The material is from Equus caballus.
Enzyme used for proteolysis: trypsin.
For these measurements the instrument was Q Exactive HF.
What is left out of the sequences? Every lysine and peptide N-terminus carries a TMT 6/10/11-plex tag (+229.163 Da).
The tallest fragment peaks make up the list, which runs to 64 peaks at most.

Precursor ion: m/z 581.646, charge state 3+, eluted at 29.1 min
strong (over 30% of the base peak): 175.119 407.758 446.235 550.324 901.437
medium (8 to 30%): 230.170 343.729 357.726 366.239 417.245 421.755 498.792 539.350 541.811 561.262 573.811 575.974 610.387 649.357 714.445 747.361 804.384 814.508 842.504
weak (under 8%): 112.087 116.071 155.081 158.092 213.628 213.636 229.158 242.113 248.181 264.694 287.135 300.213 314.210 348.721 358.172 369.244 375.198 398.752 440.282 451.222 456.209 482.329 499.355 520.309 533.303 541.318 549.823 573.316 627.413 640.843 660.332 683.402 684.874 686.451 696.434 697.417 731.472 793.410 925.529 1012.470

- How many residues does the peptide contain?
  It contains 15 residues.

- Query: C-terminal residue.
  Arginine (R)

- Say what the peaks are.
  imm R-NH3 (112.087), int(PG) (155.081), y1-NH3 (158.092), y1 (175.119), b2^2 (229.158), intact tag (230.170), int(PGS) (242.113), y2-NH3 (287.135), b4^2 (314.210), b5-H2O^2 (348.721), b5^2 (357.726), y3-NH3 (358.172), y3 (375.198), b6^2 (421.755), b2-NH3 (440.282), y4 (446.235), y9^2 (451.222), int(PGSVD) (456.209), b8^2 (498.792), b9-H2O^2 (533.303), b3-NH3 (539.350), y5 (561.262), prec-NH3^3 (575.974), b4-NH3 (610.387), b4 (627.413), b11-NH3^2 (640.843), b11^2 (649.357), y6 (660.332), b12^2 (684.874), a5 (686.451), b5-H2O (696.434), b5-NH3 (697.417), b5 (714.445), y7 (747.361), y8 (804.384), a6 (814.508), b6 (842.504), y9 (901.437), y10-NH3 (1012.470)

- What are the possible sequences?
  RAVASQPGSVDAAER
Reliability: high

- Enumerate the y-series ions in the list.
  y1, y3, y4, y5, y6, y7, y8 and y9.